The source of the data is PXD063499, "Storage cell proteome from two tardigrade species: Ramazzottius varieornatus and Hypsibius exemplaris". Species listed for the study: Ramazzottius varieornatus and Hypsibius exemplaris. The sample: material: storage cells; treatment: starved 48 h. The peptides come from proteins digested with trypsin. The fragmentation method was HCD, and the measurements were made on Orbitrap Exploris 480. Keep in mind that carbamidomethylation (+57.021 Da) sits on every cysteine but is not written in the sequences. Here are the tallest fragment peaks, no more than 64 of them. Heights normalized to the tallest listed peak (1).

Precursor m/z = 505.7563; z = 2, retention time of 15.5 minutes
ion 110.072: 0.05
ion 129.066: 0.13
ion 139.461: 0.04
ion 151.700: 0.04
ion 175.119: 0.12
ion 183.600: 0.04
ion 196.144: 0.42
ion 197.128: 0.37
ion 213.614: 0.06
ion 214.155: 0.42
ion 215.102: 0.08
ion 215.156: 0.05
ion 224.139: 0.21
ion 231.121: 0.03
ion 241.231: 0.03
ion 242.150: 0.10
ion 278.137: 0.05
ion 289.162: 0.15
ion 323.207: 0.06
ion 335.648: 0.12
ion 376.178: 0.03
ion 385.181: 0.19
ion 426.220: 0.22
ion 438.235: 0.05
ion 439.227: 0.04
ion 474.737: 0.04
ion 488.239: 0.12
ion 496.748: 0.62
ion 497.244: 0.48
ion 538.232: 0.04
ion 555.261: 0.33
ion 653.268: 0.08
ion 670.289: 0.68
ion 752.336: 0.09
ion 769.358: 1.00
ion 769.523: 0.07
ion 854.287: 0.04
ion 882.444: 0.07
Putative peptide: QIVDEHNR (prob. 99%)
Modified residues: none; Monoisotopic mass: 1009.4941 Da; Share of listed intensity explained: 78%; From protein: SCP domain-containing protein (RvY_16815-1, A0A1D1VZW9); Residues: 79-86; Neutral mass: 1009.498 Da; Order not shown by the fragments: none
Identified fragments: 110.072: imm. H, 175.119: y1, 214.155: a2, 215.102: internal-VD, 215.156: a2+i, 224.139: b2-H2O, 242.150: b2, 278.137: y4(2+), 289.162: y2, 323.207: b3-H2O, 335.648: y5(2+), 376.178: y6-H2O(2+), 385.181: y6(2+), 426.220: y3, 438.235: b4-H2O, 496.748: parent-H2O(2+), 497.244: parent-NH3(2+), 538.232: y4-NH3, 555.261: y4, 653.268: y5-NH3, 670.289: y5, 752.336: y6-NH3, 769.358: y6, 882.444: y7